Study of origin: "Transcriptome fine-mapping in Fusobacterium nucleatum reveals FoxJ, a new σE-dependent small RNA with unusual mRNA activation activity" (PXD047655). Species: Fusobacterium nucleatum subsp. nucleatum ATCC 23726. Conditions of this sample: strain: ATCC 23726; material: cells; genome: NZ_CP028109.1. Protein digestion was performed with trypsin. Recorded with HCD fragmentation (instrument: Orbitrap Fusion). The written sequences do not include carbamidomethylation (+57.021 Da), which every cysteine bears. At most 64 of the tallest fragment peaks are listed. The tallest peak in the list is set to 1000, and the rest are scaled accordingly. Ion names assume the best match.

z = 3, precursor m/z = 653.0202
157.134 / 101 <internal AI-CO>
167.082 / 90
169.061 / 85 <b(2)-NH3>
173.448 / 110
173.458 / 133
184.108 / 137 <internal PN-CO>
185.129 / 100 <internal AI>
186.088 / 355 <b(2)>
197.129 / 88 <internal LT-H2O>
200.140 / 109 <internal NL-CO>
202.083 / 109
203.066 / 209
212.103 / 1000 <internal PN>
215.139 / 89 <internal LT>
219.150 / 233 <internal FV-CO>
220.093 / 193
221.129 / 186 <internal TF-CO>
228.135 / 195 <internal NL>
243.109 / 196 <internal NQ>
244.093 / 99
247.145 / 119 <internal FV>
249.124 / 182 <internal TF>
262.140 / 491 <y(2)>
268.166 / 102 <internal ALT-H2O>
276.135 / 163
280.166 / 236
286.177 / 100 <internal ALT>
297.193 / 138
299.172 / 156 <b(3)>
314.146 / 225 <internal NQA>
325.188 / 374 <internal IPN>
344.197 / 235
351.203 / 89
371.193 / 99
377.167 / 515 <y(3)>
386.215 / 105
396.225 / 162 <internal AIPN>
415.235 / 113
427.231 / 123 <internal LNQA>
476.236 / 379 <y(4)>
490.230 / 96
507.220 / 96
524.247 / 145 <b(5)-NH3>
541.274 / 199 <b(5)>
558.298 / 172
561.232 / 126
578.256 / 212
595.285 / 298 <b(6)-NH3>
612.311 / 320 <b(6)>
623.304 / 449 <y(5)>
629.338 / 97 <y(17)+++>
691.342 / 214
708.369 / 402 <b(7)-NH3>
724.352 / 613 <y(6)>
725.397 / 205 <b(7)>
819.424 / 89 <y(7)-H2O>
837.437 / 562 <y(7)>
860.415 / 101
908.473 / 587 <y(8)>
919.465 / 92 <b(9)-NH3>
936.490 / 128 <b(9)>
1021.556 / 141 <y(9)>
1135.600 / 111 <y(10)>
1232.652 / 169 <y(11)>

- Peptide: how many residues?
  Residues: 18.

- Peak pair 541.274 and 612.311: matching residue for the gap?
  Taking the difference yields 71.037, in agreement with alanine (A), residue mass 71.037.

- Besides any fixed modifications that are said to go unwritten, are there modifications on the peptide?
  No reportable modification.

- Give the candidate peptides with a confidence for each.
  ANLNQAIPNIALTFVDDK
Match confidence: 99%